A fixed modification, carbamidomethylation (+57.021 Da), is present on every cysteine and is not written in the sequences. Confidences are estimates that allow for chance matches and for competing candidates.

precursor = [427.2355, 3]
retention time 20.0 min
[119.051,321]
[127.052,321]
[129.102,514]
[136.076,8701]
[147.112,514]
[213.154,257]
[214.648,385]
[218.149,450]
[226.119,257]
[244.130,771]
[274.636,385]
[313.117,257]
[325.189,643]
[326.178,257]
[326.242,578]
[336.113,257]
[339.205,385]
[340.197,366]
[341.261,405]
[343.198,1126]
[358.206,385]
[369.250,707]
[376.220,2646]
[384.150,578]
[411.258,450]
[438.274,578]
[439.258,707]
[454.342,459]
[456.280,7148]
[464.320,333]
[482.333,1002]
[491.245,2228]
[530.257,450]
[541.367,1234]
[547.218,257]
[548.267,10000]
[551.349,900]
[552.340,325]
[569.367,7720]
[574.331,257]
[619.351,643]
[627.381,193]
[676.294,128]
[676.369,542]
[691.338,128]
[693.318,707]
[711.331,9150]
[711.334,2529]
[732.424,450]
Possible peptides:
  DKVIIYGDGTAK, probability 99%
Modifications: none
Formula: C57H94N14O19
Monoisotopic mass: 1278.6820 Da
Precursor error: +2.1 ppm
Share of listed intensity explained: 84%
Bond coverage: 9 of 11
Source protein: Isoflavone reductase-like protein (LOC101500862, A0A1S2Y8F1)
Residues: 176-187
Protein's organism: Cicer arietinum
Neutral mass: 1278.685 Da
Assignments:
- 548.267: y6
- 711.331: y7
- 136.076: imm(Y)
- 569.367: b5
- 456.280: b4
- 376.220: y4
- 491.245: y5
- 541.367: a5
- 343.198: b3
- 551.349: b5-H2O
- 244.130: b2
- 439.258: b4-NH3
- 693.318: y7-H2O
- 325.189: b3-H2O
- 326.242: int(VII)
- 438.274: b4-H2O
- 129.102: y1-H2O
- 147.112: y1
- 732.424: b6
- 218.149: y2
- 530.257: y6-H2O
- 274.636: y6²⁺
- 358.206: y4-H2O
- 552.340: b5-NH3
- 226.119: b2-H2O
- 574.331: y11-NH3²⁺

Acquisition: Species sampled: Cicer arietinum. Proteolysis was carried out with trypsin. The data come from TripleTOF 6600.